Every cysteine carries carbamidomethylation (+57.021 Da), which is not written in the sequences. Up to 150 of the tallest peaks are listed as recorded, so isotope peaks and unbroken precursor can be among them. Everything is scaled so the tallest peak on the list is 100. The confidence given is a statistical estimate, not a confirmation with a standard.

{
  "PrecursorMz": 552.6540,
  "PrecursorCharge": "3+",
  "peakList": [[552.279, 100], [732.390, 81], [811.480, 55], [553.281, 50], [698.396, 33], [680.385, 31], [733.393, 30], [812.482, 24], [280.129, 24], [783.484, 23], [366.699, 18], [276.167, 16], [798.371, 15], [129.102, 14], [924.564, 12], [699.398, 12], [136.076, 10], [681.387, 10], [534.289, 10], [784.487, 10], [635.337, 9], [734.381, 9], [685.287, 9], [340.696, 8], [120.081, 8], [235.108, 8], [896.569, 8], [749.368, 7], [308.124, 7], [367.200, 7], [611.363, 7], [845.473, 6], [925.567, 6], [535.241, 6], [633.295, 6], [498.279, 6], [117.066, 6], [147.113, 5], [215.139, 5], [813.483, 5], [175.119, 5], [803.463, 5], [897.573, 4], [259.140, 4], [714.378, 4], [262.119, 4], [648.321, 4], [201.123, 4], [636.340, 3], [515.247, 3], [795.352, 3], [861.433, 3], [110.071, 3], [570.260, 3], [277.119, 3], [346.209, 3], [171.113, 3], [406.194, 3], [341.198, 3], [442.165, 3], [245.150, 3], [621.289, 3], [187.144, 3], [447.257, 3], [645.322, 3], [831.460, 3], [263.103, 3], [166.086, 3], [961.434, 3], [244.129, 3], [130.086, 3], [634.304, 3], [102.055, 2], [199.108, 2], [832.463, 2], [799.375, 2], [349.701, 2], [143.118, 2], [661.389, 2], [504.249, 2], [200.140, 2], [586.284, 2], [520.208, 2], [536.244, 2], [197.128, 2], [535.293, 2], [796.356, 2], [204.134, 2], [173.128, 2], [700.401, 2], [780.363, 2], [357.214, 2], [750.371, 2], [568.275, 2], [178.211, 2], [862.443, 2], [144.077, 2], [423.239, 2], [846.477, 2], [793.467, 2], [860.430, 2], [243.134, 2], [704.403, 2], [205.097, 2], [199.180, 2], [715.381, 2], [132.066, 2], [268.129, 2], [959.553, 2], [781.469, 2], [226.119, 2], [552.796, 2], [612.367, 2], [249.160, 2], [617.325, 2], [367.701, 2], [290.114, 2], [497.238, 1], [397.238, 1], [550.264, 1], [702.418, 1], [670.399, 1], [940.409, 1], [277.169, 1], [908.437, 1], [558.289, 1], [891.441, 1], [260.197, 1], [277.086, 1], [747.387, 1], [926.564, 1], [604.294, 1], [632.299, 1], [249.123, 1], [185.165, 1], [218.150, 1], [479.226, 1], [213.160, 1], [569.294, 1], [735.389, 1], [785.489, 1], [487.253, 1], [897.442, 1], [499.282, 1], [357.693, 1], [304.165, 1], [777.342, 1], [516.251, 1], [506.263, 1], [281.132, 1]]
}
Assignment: none found
Neutral mass: 1654.940 Da

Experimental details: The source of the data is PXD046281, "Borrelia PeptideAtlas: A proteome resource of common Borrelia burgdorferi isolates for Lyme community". Species: Borreliella burgdorferi. Sample conditions: run type: fraction series; strain: B31-5A4; extract: total proteome, high pH reversed-phase fractionation; fraction: fraction 7.